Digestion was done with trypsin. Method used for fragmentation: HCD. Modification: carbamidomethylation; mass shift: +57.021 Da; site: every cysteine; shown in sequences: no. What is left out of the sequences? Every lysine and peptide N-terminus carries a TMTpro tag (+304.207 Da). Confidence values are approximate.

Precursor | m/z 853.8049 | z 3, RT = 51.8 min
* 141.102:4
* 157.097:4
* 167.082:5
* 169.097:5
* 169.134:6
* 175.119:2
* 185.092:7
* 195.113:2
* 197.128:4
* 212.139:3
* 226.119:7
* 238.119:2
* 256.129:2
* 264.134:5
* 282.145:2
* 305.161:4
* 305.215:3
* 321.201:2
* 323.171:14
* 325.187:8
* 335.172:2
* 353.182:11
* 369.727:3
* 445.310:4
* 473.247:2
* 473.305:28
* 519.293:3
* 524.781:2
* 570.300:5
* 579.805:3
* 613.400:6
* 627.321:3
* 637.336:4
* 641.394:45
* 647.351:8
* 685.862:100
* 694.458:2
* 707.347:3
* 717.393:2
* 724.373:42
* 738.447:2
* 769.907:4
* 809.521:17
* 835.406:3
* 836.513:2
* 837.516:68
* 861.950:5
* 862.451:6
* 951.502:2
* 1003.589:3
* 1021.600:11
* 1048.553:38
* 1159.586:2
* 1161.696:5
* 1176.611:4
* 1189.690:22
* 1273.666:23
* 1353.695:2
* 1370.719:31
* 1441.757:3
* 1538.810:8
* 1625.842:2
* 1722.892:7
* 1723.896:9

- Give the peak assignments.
  175.119 y_1 +R, 473.247 y_5, 570.300 y_6 +P, 627.321 y_7 +G, 724.373 y_8 +P, 951.502 y_10 +VQ, 1048.553 y_11 +P, 524.781 y_11 2+, 1176.611 y_12 +Q, 1273.666 y_13 +P, 637.336 y_13 2+, 1370.719 y_14 +P, 685.862 y_14 2+, 1441.757 y_15 +A, 1538.810 y_16 +P, 769.907 y_16 2+, 1625.842 y_17 +S, 1722.892 y_18 +P, 861.950 y_18 2+, 473.305 b_2 +PA, 641.394 b_4 +PA, 738.447 b_5 +P, 837.516 b_6 +V, 1021.600 b_8 +PS, 1189.690 b_10 +PA, 305.161 y_7-H2O 2+, 707.347 y_8-NH3, 835.406 y_9-NH3, 1159.586 y_12-NH3, 579.805 y_12-H2O 2+, 1353.695 y_14-NH3, 1003.589 b_8-H2O, 445.310 a_2, 613.400 a_4, 809.521 a_6, 1161.696 a_10, 141.102 int. AP-CO, 157.097 int. PS-CO, 167.082 int. PS-H2O, 169.097 int. AP, 169.134 int. PV-CO, 185.092 int. PS, 195.113 int. PP, 197.128 int. PV, 226.119 int. PQ, 238.119 int. SPA-H2O, 256.129 int. SPA, 264.134 int. PSP-H2O, 282.145 int. PSP, 323.171 int. PPQ, 325.187 int. QPV, 353.182 int. PSPA, 519.293 int. PPQPV, 647.351 int. PPQPVQ, 305.215 whole tag, 862.451 y_18 2+ isotope, 1723.896 y_18 isotope

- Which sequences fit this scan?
  PAPAPVPSPAPPQPVQPGPPGGSR
Conf.: very strong

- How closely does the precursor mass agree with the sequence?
  Error 0.0 ppm vs. calculated m/z 853.8049.

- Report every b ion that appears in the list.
  b2, b4, b5, b6, b8 and b10.